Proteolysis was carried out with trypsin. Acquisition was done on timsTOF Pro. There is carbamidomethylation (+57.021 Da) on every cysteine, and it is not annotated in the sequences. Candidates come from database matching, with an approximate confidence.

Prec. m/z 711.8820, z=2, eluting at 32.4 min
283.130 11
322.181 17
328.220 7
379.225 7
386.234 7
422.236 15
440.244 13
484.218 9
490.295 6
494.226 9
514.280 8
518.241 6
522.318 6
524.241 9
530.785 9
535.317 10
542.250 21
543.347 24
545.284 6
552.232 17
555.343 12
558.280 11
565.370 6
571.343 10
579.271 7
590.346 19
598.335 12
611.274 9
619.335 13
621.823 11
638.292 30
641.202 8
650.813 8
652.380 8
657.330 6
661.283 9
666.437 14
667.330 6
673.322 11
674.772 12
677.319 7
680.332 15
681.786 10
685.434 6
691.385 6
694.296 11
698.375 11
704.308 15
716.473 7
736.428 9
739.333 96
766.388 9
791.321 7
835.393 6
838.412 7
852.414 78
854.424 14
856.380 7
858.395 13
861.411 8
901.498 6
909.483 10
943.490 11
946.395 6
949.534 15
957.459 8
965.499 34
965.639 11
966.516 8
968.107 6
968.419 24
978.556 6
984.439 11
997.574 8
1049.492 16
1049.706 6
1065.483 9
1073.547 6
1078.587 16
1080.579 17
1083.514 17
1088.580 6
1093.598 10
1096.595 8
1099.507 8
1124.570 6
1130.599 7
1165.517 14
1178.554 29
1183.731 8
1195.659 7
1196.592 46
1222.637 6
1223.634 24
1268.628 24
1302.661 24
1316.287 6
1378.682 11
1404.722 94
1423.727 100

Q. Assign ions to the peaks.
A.
mz,ion
322.181,y2 +FR
524.241,y4 +SD
638.292,y5 +N
739.333,y6 +T
852.414,y7 +L
965.499,y8 +L
1078.587,y9 +L
1222.637,y11 +GS
571.343,b6
835.393,y7-17
530.785,y9-18(2+)
440.244,b5-18
543.347,a6
328.220,int LLT

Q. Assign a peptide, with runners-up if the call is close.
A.
#1 TVGSLLLTNSDFR (confidence 0.99)

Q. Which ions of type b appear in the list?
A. b6.

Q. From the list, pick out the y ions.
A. y2, y4, y5, y6, y7, y8, y9 and y11.